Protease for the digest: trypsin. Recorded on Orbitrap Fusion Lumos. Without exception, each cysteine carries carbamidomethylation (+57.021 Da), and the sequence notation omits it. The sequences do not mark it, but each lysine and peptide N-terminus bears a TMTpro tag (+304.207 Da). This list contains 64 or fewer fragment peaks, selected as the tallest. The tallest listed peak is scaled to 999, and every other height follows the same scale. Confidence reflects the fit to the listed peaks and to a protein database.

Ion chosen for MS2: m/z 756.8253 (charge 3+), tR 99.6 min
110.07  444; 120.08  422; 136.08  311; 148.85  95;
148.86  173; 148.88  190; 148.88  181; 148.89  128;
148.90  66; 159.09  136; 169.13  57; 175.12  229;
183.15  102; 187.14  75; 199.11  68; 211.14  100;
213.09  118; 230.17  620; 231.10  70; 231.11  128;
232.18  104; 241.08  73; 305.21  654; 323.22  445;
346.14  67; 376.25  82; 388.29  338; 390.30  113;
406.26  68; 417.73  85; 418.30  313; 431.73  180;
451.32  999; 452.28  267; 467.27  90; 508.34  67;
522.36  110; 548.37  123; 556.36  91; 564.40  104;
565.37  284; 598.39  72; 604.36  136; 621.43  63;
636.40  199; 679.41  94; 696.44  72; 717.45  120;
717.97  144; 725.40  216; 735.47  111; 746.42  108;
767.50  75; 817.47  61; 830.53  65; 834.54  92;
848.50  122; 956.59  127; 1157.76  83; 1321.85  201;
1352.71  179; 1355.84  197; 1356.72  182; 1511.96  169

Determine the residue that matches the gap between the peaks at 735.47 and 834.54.
The gap comes to 99.07. The residue that fits is valine (V), residue mass 99.07.

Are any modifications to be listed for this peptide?
No reportable modification.

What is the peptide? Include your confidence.
  FINKPLIVVANK, 0.98

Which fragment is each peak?
| m/z | ion |
|---|---|
| 451.32 | y1 |
| 636.40 | y3 |
| 735.47 | y4 |
| 834.54 | y5 |
| 1157.76 | y8 |
| 452.28 | b1 |
| 565.37 | b2 |
| 679.41 | b3 |
| 556.36 | b4^2 |
| 1321.85 | b6 |
| 717.97 | b7^2 |
| 767.50 | b8^2 |
| 120.08 | immonium F |
| 305.21 | cleaved tag |

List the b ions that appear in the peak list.
b1, b2, b3, b4, b6, b7 and b8.

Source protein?
GTP-binding protein 4 (Gtpbp4, Q99ME9), residues 279 to 290.

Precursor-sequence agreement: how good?
m/z (calc) = 756.8256; error = -0.5 ppm.